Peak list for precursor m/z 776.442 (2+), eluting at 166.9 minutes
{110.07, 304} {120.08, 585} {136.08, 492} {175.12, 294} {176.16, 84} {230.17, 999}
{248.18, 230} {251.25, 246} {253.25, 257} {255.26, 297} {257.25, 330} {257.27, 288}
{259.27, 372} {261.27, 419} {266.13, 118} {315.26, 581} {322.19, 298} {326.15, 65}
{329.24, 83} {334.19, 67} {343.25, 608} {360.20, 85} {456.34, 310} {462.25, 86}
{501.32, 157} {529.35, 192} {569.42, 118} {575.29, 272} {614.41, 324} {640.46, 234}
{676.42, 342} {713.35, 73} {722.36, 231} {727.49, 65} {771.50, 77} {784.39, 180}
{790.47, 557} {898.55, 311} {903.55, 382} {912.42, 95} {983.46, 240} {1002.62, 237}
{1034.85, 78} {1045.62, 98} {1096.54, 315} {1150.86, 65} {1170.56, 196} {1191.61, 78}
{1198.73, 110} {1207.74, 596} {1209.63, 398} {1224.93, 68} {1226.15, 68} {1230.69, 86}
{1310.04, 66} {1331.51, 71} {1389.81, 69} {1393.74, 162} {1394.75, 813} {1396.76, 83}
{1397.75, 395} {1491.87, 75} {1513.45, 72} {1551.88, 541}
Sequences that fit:
* [+229.1629]-LLLAMSTAAEFR (prob. 99%)
Backbone bonds with an ion: 7 of 11 | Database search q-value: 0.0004 | Source protein: Uncharacterized protein (MGAL_10B058180, A0A8B6GBU1) | Residues: 160-171 | Precursor neutral mass: 1550.869 Da
Peak labels:
175.12	y1
322.19	y2
912.42	y8
983.46	y9
1096.54	y10
1209.63	y11
343.25	b1
456.34	b2
569.42	b3
640.46	b4
771.50	b5
1230.69	b10
575.29	y5-H2O
1191.61	y11-H2O
315.26	a1
1551.88	precursor
120.08	imm F
230.17	intact tag

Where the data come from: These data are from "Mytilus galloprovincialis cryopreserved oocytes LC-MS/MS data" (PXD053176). Origin (species): Mytilus galloprovincialis. Experimental condition: material: oocytes; multiplexed conditions: seawater control, DMSO 1.5 M, ethylene glycol 1.5 M, each cryoprotectant with flash freezing or monitored slow freezing; fraction: 8. Digestion enzyme: trypsin. These spectra were measured on LTQ Orbitrap Elite.